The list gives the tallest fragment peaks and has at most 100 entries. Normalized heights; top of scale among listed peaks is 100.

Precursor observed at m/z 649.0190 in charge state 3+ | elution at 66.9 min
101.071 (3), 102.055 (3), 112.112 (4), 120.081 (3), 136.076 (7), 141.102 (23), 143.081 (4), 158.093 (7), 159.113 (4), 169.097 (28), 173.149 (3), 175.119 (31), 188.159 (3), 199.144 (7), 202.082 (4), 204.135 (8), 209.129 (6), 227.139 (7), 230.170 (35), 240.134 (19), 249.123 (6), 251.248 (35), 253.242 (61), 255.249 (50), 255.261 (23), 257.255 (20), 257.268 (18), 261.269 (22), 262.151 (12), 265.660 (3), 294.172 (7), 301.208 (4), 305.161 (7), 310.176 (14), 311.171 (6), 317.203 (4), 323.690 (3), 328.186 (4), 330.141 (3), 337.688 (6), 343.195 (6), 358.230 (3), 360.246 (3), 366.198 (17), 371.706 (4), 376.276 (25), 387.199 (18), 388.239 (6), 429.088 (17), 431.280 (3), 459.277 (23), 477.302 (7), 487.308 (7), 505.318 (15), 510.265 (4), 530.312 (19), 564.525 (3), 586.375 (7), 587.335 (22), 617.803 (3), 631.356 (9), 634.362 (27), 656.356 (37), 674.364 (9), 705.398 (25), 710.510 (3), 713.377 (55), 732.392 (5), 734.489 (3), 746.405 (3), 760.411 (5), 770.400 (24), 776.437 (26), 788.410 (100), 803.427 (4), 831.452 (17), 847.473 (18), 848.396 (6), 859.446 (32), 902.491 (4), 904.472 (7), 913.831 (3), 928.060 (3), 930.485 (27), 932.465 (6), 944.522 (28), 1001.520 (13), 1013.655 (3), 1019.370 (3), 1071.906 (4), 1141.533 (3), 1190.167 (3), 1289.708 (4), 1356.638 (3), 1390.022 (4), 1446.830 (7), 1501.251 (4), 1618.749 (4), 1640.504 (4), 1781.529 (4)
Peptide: [TMT6plex]-SAAAGSGGAAAPAAAEEK[TMT6plex]
Posterior probability: 99%
Mods: a TMT 6/10/11-plex tag on the N-terminus and a TMT 6/10/11-plex tag on K18
Molecular formula: C76[13C]8H139N21[15N]2O29
Monoisotopic mass: 1944.0318 Da
Mass error: +1.7 ppm
Explained intensity: 54%
Species: Cyprinodon variegatus
Measured neutral mass: 1944.035 Da
Order not shown by the fragments: none
Peak identities: 102.055 = imm(E), 141.102 = int(AP-CO), 143.081 = int(AA), 169.097 = int(AP), 202.082 = int(GSG), 230.170 = intact tag, 240.134 = int(AAP), 311.171 = int(AAAP), 317.203 = b1, 360.246 = a2, 376.276 = y1, 388.239 = b2, 431.280 = a3, 459.277 = b3, 487.308 = y2-H2O, 505.318 = y2, 530.312 = b4, 587.335 = b5, 634.362 = y3, 656.356 = b6-H2O, 674.364 = b6, 705.398 = y4, 713.377 = b7-H2O, 760.411 = a8, 770.400 = b8-H2O, 776.437 = y5, 788.410 = b8, 831.452 = a9, 847.473 = y6, 859.446 = b9, 902.491 = a10, 930.485 = b10, 944.522 = y7, 1001.520 = b11

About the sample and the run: The sample was taken from Cyprinodon variegatus. Recorded for this sample: run type: fraction series; material: liver; sex: male; TMT mix: 5 ethinyl estradiol 100 ng/L pools and 5 solvent control (DMSO) pools; time: 7 days exposure. The digest was prepared with trypsin. These spectra were measured on LTQ Orbitrap Elite.